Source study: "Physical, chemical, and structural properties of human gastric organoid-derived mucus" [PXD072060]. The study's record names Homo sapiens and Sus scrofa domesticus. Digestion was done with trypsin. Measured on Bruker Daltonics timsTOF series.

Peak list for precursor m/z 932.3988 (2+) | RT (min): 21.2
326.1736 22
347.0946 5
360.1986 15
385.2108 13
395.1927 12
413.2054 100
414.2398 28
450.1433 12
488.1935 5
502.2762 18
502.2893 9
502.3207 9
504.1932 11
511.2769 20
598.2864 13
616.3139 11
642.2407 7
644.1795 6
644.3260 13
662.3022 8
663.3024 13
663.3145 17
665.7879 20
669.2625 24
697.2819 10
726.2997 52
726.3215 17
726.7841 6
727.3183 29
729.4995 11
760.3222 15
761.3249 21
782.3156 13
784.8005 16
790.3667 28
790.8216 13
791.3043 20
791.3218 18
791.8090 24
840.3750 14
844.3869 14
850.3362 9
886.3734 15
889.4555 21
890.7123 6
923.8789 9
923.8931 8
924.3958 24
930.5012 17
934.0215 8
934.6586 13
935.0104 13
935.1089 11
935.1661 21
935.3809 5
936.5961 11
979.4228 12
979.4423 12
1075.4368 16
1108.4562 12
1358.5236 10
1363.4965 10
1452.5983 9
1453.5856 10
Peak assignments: 360.20 (y3 +GQR); 502.28 (y5 +AA); 662.30 (y6 +C[+57.0215]); 790.37 (y7 +Q); 726.30 (y13²⁺); 790.82 (y14²⁺ +E); 413.21 (b4); 886.37 (b8); 669.26 (y12-NH3²⁺); 395.19 (b4-H2O); 385.21 (a4); 923.88 (precursor-NH3²⁺); 326.17 (internal-PVE); 791.32 (y14²⁺ isotope)
Peptide call: SPVEPSC[+57.0215]EGMQC[+57.0215]AAGQR
Probability correct: 90%
Other possibilities: none in contention
Modifications: carbamidomethylation on C7 and carbamidomethylation on C12; Theoretical neutral mass: 1862.7710 Da; Share of listed intensity explained: 34%; Cleavages seen: 7 of 16; Source protein: IgGFc-binding protein (FCGBP, Q9Y6R7); Residues: 438-454; Observed mass: 1862.783 Da; Specificity: one end was not made by the enzyme